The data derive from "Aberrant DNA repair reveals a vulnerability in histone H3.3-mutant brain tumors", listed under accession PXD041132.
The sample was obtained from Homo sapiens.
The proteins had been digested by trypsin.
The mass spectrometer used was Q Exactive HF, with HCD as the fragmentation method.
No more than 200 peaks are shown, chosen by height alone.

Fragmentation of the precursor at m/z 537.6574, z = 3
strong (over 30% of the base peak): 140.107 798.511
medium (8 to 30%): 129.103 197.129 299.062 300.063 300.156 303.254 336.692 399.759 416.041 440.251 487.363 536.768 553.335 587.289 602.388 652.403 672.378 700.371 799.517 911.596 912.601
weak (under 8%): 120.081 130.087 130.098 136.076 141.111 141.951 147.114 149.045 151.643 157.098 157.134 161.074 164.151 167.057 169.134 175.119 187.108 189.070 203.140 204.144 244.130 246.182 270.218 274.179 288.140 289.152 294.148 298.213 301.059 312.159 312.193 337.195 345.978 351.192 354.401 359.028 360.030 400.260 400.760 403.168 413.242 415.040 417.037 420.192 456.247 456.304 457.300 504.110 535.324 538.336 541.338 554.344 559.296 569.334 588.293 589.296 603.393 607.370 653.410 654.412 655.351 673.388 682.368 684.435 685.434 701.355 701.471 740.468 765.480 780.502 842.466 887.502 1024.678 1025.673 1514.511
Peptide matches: {"MGVDK[+56.0262]IIPVDKLVK": 0.90}
Molecular formula: C74H131N17O20S
Mass error: +1.7 ppm
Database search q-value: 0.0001
Species: Homo sapiens
Observed mass: 1609.950 Da
Peak labels:
129.103,y1-H2O
130.087,y1-NH3
147.114,y1
157.098,int(GV)
161.074,a2
169.134,int(PV-CO)
189.070,b2
197.129,int(PV)
244.130,int(DK)
246.182,y2
270.218,int(K[+56.0262]I-CO)
288.140,b3
294.148,b5++
298.213,int(K[+56.0262]I)
300.156,int(DK[+56.0262])
312.159,int(PVD)
399.759,y7++
400.260,y7++ isotope
400.760,y7++ 2nd isotope
403.168,b4
413.242,int(DK[+56.0262]I)
440.251,int(PVDK)
456.247,int(GVDK[+56.0262])
456.304,y8++
487.363,y4
553.335,int(PVDKL)
559.296,a5
587.289,b5
588.293,b5 isotope
602.388,y5
603.393,y5 isotope
652.403,int(PVDKLV)
653.410,int(PVDKLV) isotope
654.412,int(PVDKLV) 2nd isotope
672.378,a6
682.368,b6-H2O
684.435,y6-NH3
700.371,b6
740.468,y13++
780.502,y7-H2O
798.511,y7
799.517,y7 isotope
911.596,y8
912.601,y8 isotope
1024.678,y9
1025.673,y9 isotope